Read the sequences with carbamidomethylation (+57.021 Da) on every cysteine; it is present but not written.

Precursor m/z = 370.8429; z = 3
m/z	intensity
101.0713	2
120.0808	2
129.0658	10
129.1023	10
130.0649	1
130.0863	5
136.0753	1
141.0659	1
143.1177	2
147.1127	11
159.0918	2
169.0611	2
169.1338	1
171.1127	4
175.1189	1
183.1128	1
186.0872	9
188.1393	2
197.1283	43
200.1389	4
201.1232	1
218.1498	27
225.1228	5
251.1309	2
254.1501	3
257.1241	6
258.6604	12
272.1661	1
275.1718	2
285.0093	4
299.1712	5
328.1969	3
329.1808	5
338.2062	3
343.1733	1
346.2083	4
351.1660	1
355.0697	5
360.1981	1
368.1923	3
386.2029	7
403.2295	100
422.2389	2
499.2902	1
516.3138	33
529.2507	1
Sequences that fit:
1. REGWCFGAK 99%
Modifications: only the fixed ones; Molecular formula: C49H71N15O13S; Calculated monoisotopic mass: 1109.5076 Da; Backbone bonds with an ion: 6 of 8; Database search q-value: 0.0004; Protein: Proline dehydrogenase 1, mitochondrial (Prodh, Q9WU79); Organism: Mus musculus; Neutral mass: 1109.507 Da; Order taken from the database: R1-G3
Annotated peaks: 147.1127 (y1), 218.1498 (y2), 275.1718 (y3), 422.2389 (y4), 343.1733 (b3), 529.2507 (b4), 129.1023 (y1-H2O), 130.0863 (y1-NH3), 200.1389 (y2-H2O), 201.1232 (y2-NH3), 120.0808 (F immonium), 159.0918 (W immonium)

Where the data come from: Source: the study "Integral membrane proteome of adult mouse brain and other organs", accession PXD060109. This sample is of Mus musculus origin. Protein cleavage by trypsin.